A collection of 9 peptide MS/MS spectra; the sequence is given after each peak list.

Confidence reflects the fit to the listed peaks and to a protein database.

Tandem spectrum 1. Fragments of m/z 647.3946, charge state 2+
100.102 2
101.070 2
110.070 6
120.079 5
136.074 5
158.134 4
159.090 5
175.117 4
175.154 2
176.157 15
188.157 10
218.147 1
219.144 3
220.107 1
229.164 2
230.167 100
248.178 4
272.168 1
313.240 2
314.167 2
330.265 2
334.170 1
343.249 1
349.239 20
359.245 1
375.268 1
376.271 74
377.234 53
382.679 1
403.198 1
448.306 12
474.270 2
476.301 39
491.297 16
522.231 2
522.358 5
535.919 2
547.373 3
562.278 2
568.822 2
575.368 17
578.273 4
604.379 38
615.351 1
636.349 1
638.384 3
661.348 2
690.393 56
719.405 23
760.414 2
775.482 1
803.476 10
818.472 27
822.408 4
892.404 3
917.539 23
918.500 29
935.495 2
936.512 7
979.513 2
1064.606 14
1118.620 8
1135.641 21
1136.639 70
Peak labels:
120.079	immonium F
230.167	cleaved tag
314.167	int. VVD
349.239	a1
359.245	y1-NH3
376.271	y1
377.234	b1
448.306	a2
474.270	y2-NH3
476.301	b2
491.297	y2
547.373	a3
575.368	b3
604.379	y3
638.384	prec-H2O 2+
690.393	b4
719.405	y4
775.482	a5
803.476	b5
818.472	y5
917.539	y6
918.500	b6
Best candidate: (+229.16)-FVVDIDK(+229.16) [very strong, 99%]
Mods: a TMT 6/10/11-plex tag on the N-terminus and a TMT 6/10/11-plex tag on K7 | Share of listed intensity explained: 71% | Order not fixed by the main ion series: none

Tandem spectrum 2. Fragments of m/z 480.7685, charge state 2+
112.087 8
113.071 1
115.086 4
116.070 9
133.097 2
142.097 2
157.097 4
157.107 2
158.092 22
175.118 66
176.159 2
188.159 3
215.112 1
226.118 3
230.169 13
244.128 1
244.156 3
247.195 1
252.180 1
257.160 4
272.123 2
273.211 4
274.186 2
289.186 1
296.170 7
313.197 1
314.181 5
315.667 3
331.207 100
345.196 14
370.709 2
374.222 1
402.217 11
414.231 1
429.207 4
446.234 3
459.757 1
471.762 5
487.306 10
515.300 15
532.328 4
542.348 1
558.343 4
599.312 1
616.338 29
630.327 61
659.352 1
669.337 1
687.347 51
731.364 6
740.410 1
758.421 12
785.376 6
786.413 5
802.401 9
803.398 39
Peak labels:
112.087	immonium R-NH3
157.097	int. GV
157.107	y1-H2O
158.092	y1-NH3
175.118	y1
230.169	cleaved tag
257.160	y2-NH3
272.123	int. DGV
274.186	y2
313.197	y3-H2O
314.181	y3-NH3
331.207	y3
345.196	b1
374.222	a2
402.217	b2
429.207	y4-NH3
446.234	y4
471.762	prec-H2O 2+
487.306	a3
515.300	b3
599.312	y6-NH3
616.338	y6
630.327	b4
659.352	a5
669.337	b5-H2O
687.347	b5
758.421	a6
786.413	b6
Best candidate: (+229.16)-DGIDGVR [very strong, 99%]
Mods: a TMT 6/10/11-plex tag on the N-terminus | Share of listed intensity explained: 78% | Order not fixed by the main ion series: none

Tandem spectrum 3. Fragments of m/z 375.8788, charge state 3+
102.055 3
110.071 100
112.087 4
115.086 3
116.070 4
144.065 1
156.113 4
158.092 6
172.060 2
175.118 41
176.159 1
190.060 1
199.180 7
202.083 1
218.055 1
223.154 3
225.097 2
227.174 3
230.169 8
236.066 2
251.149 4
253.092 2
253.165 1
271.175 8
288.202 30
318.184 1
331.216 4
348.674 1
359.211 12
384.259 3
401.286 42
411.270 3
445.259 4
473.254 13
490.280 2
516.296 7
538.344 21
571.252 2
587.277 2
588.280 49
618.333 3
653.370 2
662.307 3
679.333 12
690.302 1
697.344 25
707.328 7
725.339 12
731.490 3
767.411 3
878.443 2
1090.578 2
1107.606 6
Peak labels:
102.055	immonium E
110.071	immonium H
112.087	immonium R-NH3
158.092	y1-NH3
175.118	y1
199.180	int. LL-CO
223.154	int. HL-CO
225.097	int. DH-CO
227.174	int. LL
230.169	cleaved tag
251.149	int. HL
253.092	int. DH
271.175	y2-NH3
288.202	y2
318.184	y5-H2O 2+
331.216	a1
359.211	b1
384.259	y3-NH3
401.286	y3
445.259	a2
473.254	b2
538.344	y4
571.252	b3-NH3
588.280	b3
653.370	y5
697.344	a4
707.328	b4-H2O
725.339	b4
767.411	y6
Best candidate: (+229.16)-ENDHLLR [very strong, 99%]
Mods: a TMT 6/10/11-plex tag on the N-terminus | Share of listed intensity explained: 86% | Order not fixed by the main ion series: none

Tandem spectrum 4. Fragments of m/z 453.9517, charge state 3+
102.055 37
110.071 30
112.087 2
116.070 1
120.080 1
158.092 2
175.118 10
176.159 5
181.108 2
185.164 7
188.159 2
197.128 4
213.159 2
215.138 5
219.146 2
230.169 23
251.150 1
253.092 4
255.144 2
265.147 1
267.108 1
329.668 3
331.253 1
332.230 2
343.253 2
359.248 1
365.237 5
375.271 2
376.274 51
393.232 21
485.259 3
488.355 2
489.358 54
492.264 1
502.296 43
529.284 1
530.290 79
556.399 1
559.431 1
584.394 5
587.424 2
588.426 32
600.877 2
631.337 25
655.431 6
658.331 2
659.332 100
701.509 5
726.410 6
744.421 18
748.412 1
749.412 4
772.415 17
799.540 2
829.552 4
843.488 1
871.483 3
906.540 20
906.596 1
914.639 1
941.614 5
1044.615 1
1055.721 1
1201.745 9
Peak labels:
102.055	immonium E
110.071	immonium H
185.164	int. IV-CO
213.159	int. IV
230.169	cleaved tag
267.108	int. HE
359.248	y1-NH3
365.237	a1
376.274	y1
393.232	b1
489.358	y2
502.296	a2
530.290	b2
588.426	y3
631.337	a3
659.332	b3
701.509	y4
744.421	a4
772.415	b4
843.488	a5
871.483	b5
Best candidate: (+229.16)-YHEIVIK(+229.16) [very strong, 98%]
Mods: a TMT 6/10/11-plex tag on the N-terminus and a TMT 6/10/11-plex tag on K7 | Share of listed intensity explained: 80% | Order not fixed by the main ion series: none

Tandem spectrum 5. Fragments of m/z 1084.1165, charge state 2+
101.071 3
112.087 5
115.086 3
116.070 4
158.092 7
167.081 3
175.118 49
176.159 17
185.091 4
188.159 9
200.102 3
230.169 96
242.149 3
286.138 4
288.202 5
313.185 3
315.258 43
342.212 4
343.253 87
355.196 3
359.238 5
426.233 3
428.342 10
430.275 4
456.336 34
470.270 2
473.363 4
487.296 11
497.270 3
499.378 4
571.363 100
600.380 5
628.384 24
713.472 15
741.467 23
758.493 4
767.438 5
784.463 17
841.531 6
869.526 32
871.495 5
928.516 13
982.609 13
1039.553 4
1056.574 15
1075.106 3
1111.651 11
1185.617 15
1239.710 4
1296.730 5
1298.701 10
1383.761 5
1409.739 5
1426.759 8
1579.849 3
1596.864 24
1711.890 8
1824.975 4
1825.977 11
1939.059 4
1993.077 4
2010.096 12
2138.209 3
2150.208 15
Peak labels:
101.071	immonium Q
112.087	immonium R-NH3
158.092	y1-NH3
167.081	int. SP-H2O
175.118	y1
185.091	int. SP
200.102	int. GAA
230.169	cleaved tag
242.149	int. LQ
286.138	int. IDG
288.202	y2
313.185	int. LGAA
315.258	a1
342.212	y3-NH3
343.253	b1
355.196	int. PSLG
359.238	y3
426.233	int. PSLGA
428.342	a2
430.275	y4
456.336	b2
470.270	y5-NH3
487.296	y5
497.270	int. PSLGAA
571.363	b3
600.380	y6
628.384	b4
713.472	a5
741.467	b5
767.438	y8-NH3
784.463	y8
841.531	a6
869.526	b6
871.495	y9
928.516	y10
982.609	b7
1039.553	y11-NH3
1056.574	y11
1075.106	prec-H2O 2+
1111.651	b8
1185.617	y12
1239.710	b9
1296.730	b10
1298.701	y13
1383.761	b11
1409.739	y14-NH3
1426.759	y14
1579.849	y16-NH3
1596.864	y16
1711.890	y17
1824.975	y18
Best candidate: (+229.16)-LIDGLQIEQGSPSLGAALR [very strong, 99%]
Mods: a TMT 6/10/11-plex tag on the N-terminus | Share of listed intensity explained: 89% | Order not fixed by the main ion series: P12-S13

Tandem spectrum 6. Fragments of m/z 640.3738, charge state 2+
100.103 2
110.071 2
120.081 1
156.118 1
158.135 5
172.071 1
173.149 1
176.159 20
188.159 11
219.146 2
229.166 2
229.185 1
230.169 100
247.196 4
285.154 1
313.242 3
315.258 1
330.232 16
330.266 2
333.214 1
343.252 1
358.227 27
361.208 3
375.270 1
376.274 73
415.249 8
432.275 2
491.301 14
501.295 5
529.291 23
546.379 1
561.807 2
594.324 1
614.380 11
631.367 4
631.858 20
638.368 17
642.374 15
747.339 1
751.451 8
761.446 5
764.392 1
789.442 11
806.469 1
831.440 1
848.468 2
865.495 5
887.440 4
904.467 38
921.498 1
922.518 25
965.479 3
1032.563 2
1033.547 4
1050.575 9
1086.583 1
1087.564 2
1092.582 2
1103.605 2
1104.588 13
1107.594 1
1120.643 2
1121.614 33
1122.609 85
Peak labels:
120.081	immonium F
172.071	int. GN
230.169	cleaved tag
285.154	int. GNL
330.232	a1
358.227	b1
376.274	y1
415.249	b2
491.301	y2
501.295	a3
529.291	b3
614.380	a4
631.367	prec-H2O 2+
631.858	prec-NH3 2+
638.368	y3
642.374	b4
751.451	y4
761.446	a5
789.442	b5
848.468	y5-NH3
865.495	y5
887.440	b6-NH3
904.467	b6
922.518	y6
Best candidate: (+229.16)-QGNLFDK(+229.16) [very strong, 99%]
Mods: a TMT 6/10/11-plex tag on the N-terminus and a TMT 6/10/11-plex tag on K7 | Share of listed intensity explained: 65% | Order not fixed by the main ion series: none

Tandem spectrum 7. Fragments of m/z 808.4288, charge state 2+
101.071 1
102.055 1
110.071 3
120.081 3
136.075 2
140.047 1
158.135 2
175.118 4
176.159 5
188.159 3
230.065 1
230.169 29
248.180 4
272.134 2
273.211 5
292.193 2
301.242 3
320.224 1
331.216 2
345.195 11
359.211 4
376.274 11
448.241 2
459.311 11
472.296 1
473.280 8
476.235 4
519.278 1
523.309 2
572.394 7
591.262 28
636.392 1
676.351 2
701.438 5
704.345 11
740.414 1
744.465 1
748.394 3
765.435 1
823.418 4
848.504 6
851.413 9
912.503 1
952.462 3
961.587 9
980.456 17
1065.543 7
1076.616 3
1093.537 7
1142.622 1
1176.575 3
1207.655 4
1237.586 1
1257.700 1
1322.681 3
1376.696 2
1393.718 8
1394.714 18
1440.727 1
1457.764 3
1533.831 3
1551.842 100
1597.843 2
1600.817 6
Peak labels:
102.055	immonium E
120.081	immonium F
230.169	cleaved tag
345.195	b1
376.274	y1
448.241	a2
459.311	y2-CH4SO
476.235	b2
523.309	y2
572.394	y3-CH4SO
591.262	b3
636.392	y3
676.351	a4
701.438	y4-CH4SO
704.345	b4
765.435	y4
823.418	a5
848.504	y5-CH4SO
851.413	b5
912.503	y5
952.462	a6
961.587	y6-CH4SO
980.456	b6
1065.543	a7
1076.616	y7-CH4SO
1093.537	b7
1176.575	b8-CH4SO
1207.655	y8-CH4SO
Best candidate: (+229.16)-DMDLFEIM(+15.99)K(+229.16) [very strong, 99%]
Mods: a TMT 6/10/11-plex tag on the N-terminus, oxidation on M8 and a TMT 6/10/11-plex tag on K9 | Share of listed intensity explained: 49% | Order not fixed by the main ion series: none

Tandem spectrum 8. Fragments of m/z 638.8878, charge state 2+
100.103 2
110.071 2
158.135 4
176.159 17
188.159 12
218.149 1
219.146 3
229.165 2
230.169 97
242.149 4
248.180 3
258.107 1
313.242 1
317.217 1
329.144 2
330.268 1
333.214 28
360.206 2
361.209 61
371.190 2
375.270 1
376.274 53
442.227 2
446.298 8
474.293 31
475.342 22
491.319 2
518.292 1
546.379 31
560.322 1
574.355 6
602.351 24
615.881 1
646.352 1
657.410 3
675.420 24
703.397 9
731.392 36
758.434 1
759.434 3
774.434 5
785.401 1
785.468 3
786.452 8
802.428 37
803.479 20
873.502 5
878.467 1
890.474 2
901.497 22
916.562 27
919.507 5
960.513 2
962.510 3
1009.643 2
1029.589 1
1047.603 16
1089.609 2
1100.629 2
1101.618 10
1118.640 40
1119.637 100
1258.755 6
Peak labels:
230.169	cleaved tag
242.149	int. LQ
258.107	int. QE
329.144	int. QEA
333.214	a1
361.209	b1
371.190	int. LQE
376.274	y1
442.227	int. LQEA
446.298	a2
474.293	b2
475.342	y2
546.379	y3
574.355	a3
602.351	b3
657.410	y4-H2O
675.420	y4
703.397	a4
731.392	b4
774.434	a5
785.401	b5-NH3
785.468	y5-H2O
786.452	y5-NH3
802.428	b5
803.479	y5
873.502	a6
901.497	b6
916.562	y6
Best candidate: (+229.16)-MLQEAVK(+229.16) [very strong, 99%]
Mods: a TMT 6/10/11-plex tag on the N-terminus and a TMT 6/10/11-plex tag on K7 | Share of listed intensity explained: 69% | Order not fixed by the main ion series: none

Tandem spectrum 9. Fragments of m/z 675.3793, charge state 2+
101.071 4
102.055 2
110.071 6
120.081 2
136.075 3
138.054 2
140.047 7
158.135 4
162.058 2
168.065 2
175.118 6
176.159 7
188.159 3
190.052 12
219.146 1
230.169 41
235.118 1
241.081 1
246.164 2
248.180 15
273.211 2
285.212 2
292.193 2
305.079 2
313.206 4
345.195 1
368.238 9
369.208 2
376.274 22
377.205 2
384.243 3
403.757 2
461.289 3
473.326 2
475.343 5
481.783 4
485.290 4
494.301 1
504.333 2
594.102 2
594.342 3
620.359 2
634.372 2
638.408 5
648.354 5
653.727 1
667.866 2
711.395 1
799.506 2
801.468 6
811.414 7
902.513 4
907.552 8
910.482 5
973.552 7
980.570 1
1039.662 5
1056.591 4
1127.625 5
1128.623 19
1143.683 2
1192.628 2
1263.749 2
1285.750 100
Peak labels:
136.075	immonium Y
230.169	cleaved tag
376.274	y1
377.205	b1
384.243	b2-CH4SO
475.343	y2
485.290	b3-CH4SO
638.408	y3
648.354	b4-CH4SO
801.468	y4
811.414	b5-CH4SO
902.513	y5
910.482	b6-CH4SO
973.552	y6
Best candidate: (+229.16)-M(+15.99)ATYYVK(+229.16) [strong, 90%]
Mods: a TMT 6/10/11-plex tag on the N-terminus, oxidation on M1 and a TMT 6/10/11-plex tag on K7 | Share of listed intensity explained: 29% | Order not fixed by the main ion series: none

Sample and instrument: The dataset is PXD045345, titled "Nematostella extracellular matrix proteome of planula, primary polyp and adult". The sample was obtained from Nematostella vectensis. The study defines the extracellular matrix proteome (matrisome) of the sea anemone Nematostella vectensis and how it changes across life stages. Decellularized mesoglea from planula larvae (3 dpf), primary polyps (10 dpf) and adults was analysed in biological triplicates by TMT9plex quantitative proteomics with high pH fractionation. enzyme=trypsin. Instrument | Q Exactive.